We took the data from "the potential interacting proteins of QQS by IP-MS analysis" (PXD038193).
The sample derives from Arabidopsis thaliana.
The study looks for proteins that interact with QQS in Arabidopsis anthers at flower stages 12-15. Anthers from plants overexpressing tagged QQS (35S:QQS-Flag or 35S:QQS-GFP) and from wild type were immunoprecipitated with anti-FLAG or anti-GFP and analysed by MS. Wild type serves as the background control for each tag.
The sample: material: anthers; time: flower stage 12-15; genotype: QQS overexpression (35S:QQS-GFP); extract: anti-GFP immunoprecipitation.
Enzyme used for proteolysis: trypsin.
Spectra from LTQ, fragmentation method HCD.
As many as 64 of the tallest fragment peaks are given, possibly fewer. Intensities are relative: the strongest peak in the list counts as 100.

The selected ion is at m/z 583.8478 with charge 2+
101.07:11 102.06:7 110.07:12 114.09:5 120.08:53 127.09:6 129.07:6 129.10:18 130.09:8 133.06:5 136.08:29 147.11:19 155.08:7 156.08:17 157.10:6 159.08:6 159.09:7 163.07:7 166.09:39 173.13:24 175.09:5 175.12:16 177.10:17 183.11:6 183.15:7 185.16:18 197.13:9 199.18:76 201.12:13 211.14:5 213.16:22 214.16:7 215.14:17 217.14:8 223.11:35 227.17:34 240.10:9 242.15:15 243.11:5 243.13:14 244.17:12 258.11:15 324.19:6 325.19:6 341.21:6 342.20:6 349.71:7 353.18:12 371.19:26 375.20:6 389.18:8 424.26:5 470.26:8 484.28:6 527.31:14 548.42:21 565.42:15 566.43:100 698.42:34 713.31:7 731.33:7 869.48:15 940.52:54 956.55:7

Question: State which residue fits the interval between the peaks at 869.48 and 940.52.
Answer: Spacing 71.04 -> alanine (A), residue mass 71.04.

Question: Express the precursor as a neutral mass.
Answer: Neutral mass: 1165.681 Da; formula: (m/z − 1.00728) × 2.

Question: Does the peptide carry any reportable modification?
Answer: No, there is none to report.

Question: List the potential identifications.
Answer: LIAGNPLLAER (0.99)

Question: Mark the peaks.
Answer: {"175.12": "y(1)", "375.20": "y(3)", "698.42": "y(6)", "349.71": "y(6)++", "869.48": "y(8)", "940.52": "y(9)", "527.31": "y(10)++", "227.17": "b(2)", "199.18": "a(2)", "242.15": "internal IAG", "243.11": "internal AGN", "325.19": "internal NPL", "102.06": "E immonium"}